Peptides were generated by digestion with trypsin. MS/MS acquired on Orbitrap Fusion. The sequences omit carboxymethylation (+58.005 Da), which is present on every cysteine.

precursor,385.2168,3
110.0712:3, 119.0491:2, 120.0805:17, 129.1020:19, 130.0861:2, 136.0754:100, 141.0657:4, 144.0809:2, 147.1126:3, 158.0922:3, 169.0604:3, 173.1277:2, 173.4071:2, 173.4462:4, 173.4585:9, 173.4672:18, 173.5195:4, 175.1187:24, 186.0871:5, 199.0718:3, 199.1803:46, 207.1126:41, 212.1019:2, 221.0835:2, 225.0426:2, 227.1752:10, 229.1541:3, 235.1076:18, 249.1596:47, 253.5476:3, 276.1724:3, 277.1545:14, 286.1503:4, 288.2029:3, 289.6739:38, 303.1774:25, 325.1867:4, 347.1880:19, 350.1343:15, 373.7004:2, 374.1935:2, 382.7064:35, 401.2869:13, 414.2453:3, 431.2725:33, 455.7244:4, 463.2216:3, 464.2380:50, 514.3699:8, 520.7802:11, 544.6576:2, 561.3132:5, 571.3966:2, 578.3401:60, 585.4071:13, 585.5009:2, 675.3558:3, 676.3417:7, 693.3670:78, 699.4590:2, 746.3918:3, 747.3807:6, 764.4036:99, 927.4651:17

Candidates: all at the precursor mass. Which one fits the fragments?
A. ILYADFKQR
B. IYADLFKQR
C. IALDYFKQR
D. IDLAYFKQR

Choice A (ILYADFKQR). Matched b and y fragment ions: 13 for A, 8 for B, 6 for C and 6 for D.

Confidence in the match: high, 99%
What each peak is:
136.0754: imm. Y
764.4036: y6
693.3670: y5
578.3401: y4
464.2380: y7(2+)
249.1596: int(LY-28)
199.1803: a2
207.1126: int(YA-28)
289.6739: y4(2+)
382.7064: y6(2+)
431.2725: y3
303.1774: y2
175.1187: y1
347.1880: y5(2+)
235.1076: int(YA)
927.4651: y7
120.0805: imm. F
350.1343: int(YAD)
277.1545: int(LY)
520.7802: y8(2+)
227.1752: b2
676.3417: y5-17
747.3807: y6-17
561.3132: y4-17
286.1503: y2-17
455.7244: y7-17(2+)
675.3558: y5-18
158.0922: y1-17
414.2453: y3-17
746.3918: y6-18
276.1724: int(FK)
463.2216: int(LYAD)
373.7004: y6-18(2+)
374.1935: y6-17(2+)